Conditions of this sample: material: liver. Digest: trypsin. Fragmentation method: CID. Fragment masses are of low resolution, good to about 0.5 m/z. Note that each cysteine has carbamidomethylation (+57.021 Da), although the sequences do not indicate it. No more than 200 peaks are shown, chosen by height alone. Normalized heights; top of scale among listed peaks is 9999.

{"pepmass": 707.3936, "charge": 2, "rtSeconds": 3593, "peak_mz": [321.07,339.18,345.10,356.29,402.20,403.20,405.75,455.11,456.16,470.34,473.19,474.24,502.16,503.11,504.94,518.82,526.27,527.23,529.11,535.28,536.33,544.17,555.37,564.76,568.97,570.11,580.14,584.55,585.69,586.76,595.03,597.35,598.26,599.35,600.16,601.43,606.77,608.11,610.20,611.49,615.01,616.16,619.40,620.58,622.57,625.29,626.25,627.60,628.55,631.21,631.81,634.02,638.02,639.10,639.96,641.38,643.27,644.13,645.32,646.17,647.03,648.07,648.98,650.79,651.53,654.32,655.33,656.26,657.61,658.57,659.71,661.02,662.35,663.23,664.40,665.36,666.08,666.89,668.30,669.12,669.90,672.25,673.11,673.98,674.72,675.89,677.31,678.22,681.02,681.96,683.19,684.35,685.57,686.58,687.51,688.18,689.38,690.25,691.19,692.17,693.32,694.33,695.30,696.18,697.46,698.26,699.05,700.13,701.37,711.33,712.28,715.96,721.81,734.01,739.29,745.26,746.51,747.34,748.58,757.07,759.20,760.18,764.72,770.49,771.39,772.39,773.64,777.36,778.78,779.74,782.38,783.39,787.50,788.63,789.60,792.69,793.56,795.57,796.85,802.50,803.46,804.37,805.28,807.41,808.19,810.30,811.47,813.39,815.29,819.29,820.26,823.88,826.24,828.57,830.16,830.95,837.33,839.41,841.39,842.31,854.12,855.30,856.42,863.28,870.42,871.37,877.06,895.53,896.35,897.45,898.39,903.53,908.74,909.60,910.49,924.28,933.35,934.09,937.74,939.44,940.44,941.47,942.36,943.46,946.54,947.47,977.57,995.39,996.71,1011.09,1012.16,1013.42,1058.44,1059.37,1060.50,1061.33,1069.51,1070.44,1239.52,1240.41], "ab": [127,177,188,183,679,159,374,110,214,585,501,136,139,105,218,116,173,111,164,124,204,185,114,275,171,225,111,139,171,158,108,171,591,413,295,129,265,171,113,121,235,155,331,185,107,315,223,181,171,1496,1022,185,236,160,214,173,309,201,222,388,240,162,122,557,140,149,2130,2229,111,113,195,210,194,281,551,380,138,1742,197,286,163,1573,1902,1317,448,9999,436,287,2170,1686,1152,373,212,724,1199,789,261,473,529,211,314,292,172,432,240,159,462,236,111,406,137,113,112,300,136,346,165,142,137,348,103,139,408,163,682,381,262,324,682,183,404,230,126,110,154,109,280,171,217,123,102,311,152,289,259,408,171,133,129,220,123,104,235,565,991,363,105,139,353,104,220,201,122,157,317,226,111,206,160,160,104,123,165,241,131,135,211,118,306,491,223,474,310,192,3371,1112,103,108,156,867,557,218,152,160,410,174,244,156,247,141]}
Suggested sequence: SSGLQAVANIAGGIR
Confidence in the match: likely, 80%
Alternative assignments: none found
Measured neutral mass: 1412.773 Da
Peaks accounted for:
y4: 402.20
y8: 771.39
y9: 870.42
b7: 643.27
b7-H2O: 625.29
y4 13C: 403.20
y8 13C: 772.39
y9 13C: 871.37